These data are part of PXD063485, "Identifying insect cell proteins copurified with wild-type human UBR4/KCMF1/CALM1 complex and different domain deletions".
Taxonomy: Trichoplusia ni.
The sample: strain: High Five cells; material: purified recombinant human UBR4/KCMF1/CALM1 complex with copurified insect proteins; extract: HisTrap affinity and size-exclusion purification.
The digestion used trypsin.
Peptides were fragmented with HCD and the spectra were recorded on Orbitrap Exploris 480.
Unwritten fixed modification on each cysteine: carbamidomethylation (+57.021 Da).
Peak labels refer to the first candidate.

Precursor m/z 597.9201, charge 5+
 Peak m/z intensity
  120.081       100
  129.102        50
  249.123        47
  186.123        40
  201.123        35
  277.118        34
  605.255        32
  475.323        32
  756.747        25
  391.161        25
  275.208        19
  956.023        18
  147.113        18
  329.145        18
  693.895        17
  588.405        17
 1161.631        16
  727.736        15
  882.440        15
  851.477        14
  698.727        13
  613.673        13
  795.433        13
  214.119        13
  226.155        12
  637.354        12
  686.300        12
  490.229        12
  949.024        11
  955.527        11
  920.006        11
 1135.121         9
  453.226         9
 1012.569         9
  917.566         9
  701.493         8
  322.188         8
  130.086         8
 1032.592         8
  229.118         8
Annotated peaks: 147.113 = y1 | 275.208 = y2 | 475.323 = y4 | 588.405 = y5 | 701.493 = y6 | 917.566 = y8 | 1032.592 = y9 | 1161.631 = y10 | 693.895 = y12(2+) | 851.477 = y15(2+) | 920.006 = y16(2+) | 613.673 = y16(3+) | 955.527 = y17(2+) | 637.354 = y17(3+) | 698.727 = y19(3+) | 727.736 = y20(3+) | 756.747 = y21(3+) | 277.118 = b2 | 391.161 = b3 | 490.229 = b4 | 605.255 = b5 | 129.102 = y1-H2O | 130.086 = y1-NH3 | 249.123 = a2 | 186.123 = internal NV-CO | 201.123 = internal IS | 214.119 = internal NV | 226.155 = internal PK | 229.118 = internal DI | 322.188 = internal IAH | 329.145 = internal NVD | 453.226 = internal AHLM | 686.300 = internal PKEDSE | 120.081 = imm. F | 956.023 = y17(2+)+i
Match: FENVDISSAIAHLMAPKEDSEIITVKK
Certainty: confident
Modifications: none | Theoretical neutral mass: 2984.5529 Da | Precursor mass error: +3.8 ppm | Cleavages seen: 19 of 26 | Protein: FACT complex subunit (LOC113504542, A0A7E5WQQ8) | Neutral mass: 2984.564 Da | Order not fixed by the main ion series: F1-E2, A9-I10, L13-A15, P16-K17, S20-E21, T24-V25